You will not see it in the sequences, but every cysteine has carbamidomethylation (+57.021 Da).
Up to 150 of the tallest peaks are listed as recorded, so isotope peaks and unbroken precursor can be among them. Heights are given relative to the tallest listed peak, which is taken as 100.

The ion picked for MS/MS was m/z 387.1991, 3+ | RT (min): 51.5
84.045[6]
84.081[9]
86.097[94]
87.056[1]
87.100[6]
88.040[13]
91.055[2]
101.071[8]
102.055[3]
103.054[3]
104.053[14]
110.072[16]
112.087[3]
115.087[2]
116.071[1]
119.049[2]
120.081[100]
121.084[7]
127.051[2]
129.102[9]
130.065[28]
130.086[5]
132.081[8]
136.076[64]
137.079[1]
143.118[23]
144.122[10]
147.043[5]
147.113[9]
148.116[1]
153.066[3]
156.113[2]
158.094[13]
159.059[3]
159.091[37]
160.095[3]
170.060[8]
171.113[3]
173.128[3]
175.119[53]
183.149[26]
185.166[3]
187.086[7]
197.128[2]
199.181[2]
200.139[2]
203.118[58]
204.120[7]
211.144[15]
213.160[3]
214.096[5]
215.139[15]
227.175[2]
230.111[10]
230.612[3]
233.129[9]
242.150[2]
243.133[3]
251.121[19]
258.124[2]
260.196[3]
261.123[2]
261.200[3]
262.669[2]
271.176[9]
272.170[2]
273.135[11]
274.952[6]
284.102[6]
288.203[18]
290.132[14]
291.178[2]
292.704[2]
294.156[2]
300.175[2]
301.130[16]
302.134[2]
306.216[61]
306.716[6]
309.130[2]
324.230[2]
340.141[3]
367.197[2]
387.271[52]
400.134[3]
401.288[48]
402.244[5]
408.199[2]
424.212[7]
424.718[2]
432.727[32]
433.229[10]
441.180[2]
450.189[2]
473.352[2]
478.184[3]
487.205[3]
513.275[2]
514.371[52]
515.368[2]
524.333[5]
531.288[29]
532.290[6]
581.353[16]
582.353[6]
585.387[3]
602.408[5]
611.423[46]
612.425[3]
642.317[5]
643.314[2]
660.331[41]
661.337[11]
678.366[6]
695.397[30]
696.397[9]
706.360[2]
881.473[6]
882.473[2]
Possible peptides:
- FMWNGHVLR: very high
Chemical formula: C54H78N16O11S; Mass error: -0.2 ppm; Cleavages seen: 6 of 8; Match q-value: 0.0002; Protein: Phosphatidylinositol-3-phosphatase SAC1 (DPMN_170007, A0A9D4DXT4); Residues: 165-173; Organism: Dreissena polymorpha; Precursor neutral mass: 1158.575 Da
Interpreted peaks: F immonium = 120.08, L/I immonium = 86.10, y1 = 175.12, W immonium = 159.09, y7-17^2 = 432.73, y6 = 695.40, a2 = 251.12, y2 = 288.20, H immonium = 110.07, y5 = 581.35, M immonium = 104.05, y1-17 = 158.09, y7-17^2 iso1 = 433.23, y6 iso1 = 696.40, y2-17 = 271.18, F immonium iso1 = 121.08, L/I immonium iso1 = 87.10, y7 = 881.47, y6-17 = 678.37, y5 iso1 = 582.35, y4 = 524.33, W immonium iso1 = 160.10, R-17 immonium = 112.09, internal GHV = 294.16, internal NGHV = 408.20, y5^2 = 291.18, y4^2 = 262.67, internal NGH = 309.13, y7 iso1 = 882.47, N immonium = 87.06

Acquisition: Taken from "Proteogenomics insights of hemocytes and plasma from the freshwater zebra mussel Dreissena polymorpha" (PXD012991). Sample organism: Dreissena polymorpha. Proteins were proteolysed with trypsin. Acquisition was done on Q Exactive.